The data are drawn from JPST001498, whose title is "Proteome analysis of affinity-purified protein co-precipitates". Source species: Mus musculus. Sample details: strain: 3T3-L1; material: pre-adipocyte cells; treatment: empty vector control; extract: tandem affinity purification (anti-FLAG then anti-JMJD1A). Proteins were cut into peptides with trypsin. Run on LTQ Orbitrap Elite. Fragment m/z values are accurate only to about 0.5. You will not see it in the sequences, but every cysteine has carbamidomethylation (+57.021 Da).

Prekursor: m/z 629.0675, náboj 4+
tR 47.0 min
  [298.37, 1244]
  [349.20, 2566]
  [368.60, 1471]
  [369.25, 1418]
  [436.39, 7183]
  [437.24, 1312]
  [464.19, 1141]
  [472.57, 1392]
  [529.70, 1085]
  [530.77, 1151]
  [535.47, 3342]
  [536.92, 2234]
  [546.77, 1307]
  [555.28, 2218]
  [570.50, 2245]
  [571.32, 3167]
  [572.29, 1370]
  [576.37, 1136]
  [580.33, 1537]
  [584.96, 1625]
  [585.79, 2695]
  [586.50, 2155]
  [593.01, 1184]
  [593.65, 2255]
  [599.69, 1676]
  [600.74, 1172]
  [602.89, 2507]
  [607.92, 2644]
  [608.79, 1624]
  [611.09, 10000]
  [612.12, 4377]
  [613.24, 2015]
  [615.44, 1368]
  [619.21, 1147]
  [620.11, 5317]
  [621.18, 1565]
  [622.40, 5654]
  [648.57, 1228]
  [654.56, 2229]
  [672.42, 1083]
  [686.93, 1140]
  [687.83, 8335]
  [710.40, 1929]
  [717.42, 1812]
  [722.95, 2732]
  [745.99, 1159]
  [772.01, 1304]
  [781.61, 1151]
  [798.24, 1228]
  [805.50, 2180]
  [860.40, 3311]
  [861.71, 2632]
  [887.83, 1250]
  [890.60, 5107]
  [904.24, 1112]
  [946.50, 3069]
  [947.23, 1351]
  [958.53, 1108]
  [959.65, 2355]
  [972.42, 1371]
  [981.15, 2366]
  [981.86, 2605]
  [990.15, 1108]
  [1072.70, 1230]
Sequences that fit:
1. ISSVLAGGSCRAPSTYGGGLSVSSSR [highly likely, 90%]
Molecular formula: C103H173N33O38S | Calculated monoisotopic mass: 2512.2340 Da | Explained intensity: 32% | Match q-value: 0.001 | Precursor neutral mass: 2512.241 Da | Residues whose order the peaks leave open: I1-A6, G7-A12, P13-T15, Y16-G18, G19-L20, S24-R26
Explained peaks: 349.20: y3, 369.25: b4-H2O, 436.39: y4, 437.24: y4 isotope, 535.47: y5, 571.32: b6, 572.29: b6 isotope, 580.33: b12^2+, 620.11: b13-H2O^2+, 622.40: y6, 672.42: b14^2+ or y21^3+, 717.42: y7-H2O, 722.95: b15^2+, 861.71: b18^2+, 946.50: b20^2+, 972.42: y20^2+, 990.15: b21^2+